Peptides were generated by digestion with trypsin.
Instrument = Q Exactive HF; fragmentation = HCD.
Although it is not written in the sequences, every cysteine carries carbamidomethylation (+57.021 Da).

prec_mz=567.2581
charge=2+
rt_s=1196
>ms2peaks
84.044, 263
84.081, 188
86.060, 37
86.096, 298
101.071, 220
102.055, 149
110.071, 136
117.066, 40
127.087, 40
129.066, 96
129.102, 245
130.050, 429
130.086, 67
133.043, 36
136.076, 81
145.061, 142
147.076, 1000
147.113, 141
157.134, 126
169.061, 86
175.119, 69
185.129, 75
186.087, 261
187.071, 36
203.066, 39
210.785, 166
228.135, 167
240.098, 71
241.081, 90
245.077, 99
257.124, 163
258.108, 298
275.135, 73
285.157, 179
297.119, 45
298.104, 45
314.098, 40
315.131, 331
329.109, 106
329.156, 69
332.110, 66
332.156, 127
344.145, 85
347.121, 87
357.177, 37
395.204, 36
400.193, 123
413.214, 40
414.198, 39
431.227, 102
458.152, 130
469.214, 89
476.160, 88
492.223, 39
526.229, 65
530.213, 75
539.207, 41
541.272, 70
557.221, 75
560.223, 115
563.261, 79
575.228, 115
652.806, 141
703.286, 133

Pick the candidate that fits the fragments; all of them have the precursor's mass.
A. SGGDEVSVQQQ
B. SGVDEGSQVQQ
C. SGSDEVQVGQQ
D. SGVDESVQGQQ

The answer is C, SGSDEVQVGQQ. Counting the matched b and y ions gives 3 for A, 3 for B, 9 for C and 5 for D.

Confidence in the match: 99%
Identified fragments: 147.076 [y1+], 275.135 [y2+], 332.156 [y3+], 431.227 [y4+], 145.061 [b2+], 347.121 [b4+], 476.160 [b5+], 575.228 [b6+], 703.286 [b7+], 129.066 [y1-H2O+], 130.050 [y1-NH3+], 257.124 [y2-H2O+], 258.108 [y2-NH3+], 315.131 [y3-NH3+], 413.214 [y4-H2O+], 414.198 [y4-NH3+], 329.109 [b4-H2O+], 458.152 [b5-H2O+], 557.221 [b6-H2O+], 117.066 [a2+], 186.087 [internal GQ], 203.066 [internal SD], 228.135 [internal VQ], 245.077 [internal DE], 285.157 [internal QVG], 314.098 [internal SDE-H2O], 332.110 [internal SDE], 344.145 [internal DEV], 357.177 [internal EVQ], 84.044 [imm. E-H2O], 101.071 [imm. Q], 102.055 [imm. E]